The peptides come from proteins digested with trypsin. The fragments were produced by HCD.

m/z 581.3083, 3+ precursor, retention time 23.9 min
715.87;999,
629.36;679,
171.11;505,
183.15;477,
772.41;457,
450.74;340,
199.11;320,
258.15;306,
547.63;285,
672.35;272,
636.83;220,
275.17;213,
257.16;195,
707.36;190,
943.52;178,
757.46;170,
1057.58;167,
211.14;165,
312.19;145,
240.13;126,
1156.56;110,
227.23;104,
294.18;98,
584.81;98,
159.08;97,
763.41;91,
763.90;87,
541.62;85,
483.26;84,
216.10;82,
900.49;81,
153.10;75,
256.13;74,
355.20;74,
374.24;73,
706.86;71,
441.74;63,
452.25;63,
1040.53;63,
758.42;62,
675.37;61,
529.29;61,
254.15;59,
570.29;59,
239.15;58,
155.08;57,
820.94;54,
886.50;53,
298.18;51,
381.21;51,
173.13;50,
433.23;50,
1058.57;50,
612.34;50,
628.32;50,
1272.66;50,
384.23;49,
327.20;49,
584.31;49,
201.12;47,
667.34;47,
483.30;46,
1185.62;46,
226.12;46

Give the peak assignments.
275.17 is y2 | 374.24 is y3 | 629.36 is y6 | 757.46 is y7 | 886.50 is y8 | 943.52 is y9 | 1057.58 is y10 | 529.29 is y10(2+) | 1185.62 is y11 | 1272.66 is y12 | 636.83 is y12(2+) | 672.35 is y13(2+) | 715.87 is y14(2+) | 772.41 is y15(2+) | 820.94 is y16(2+) | 547.63 is y16(3+) | 199.11 is b2 | 312.19 is b3 | 257.16 is y2-H2O | 258.15 is y2-NH3 | 612.34 is y6-NH3 | 1040.53 is y10-NH3 | 584.31 is y11-H2O(2+) | 584.81 is y11-NH3(2+) | 628.32 is y12-NH3(2+) | 706.86 is y14-H2O(2+) | 707.36 is y14-NH3(2+) | 763.41 is y15-H2O(2+) | 763.90 is y15-NH3(2+) | 294.18 is b3-H2O | 381.21 is b4-H2O | 452.25 is b5-H2O | 667.34 is b7-H2O | 171.11 is a2 | 159.08 is internal SA | 173.13 is internal LS-CO | 183.15 is internal PL-CO | 201.12 is internal LS | 211.14 is internal PL | 216.10 is internal SQ | 256.13 is internal PSA | 298.18 is internal PLS | 355.20 is internal EKP | 384.23 is internal KPSA | 483.26 is internal PSAVQ

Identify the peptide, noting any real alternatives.
- TPLSASQNGEKPSAVQK: 99%